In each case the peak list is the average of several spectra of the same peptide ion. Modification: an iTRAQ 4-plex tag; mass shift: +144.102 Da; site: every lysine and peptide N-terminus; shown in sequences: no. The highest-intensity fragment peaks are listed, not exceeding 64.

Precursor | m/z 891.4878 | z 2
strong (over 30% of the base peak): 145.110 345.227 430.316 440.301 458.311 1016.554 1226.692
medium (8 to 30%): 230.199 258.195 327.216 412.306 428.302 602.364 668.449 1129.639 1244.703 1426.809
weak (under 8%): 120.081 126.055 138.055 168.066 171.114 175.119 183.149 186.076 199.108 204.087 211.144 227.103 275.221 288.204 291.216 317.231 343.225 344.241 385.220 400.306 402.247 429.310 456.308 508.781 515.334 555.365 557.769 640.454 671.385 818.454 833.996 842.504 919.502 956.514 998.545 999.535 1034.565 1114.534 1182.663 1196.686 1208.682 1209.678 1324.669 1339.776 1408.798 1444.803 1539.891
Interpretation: ISLPLPTFS(+79.97)SLNLR, 0.95
Modified residues: phosphorylation on S9 | Monoisotopic mass: 1780.9610 Da | Cleavages seen: 10 of 13 | Stretches of unproven order: P6-S9
What each peak is:
- y1 +R, 175.12
- y2 +L, 288.20
- y3 +N, 402.25
- y4 +L, 515.33
- y5 +S, 602.36
- y9, 1114.53
- y9^2, 557.77
- y11 +PL, 1324.67
- b1 +I, 258.20
- b2 +S, 345.23
- b3 +L, 458.31
- b4 +P, 555.37
- b5 +L, 668.45
- y3-NH3, 385.22
- y6-H3PO4, 671.39
- y7-H3PO4, 818.45
- y8-H3PO4, 919.50
- y9-H3PO4, 1016.55
- y9-H3PO4^2, 508.78
- y10-H3PO4, 1129.64
- y11-H3PO4, 1226.69
- y12-H3PO4, 1339.78
- y13-H3PO4, 1426.81
- b2-H2O, 327.22
- b3-H2O, 440.30
- a1, 230.20
- a2, 317.23
- a3, 430.32
- a5, 640.45
- parent-H3PO4^2, 842.50
- int. PT-CO, 171.11
- int. LP-CO, 183.15
- int. PT, 199.11
- int. LP, 211.14
- imm F, 120.08
- intact tag, 145.11

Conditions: Sample species: Mus musculus. Precursors were fragmented using HCD.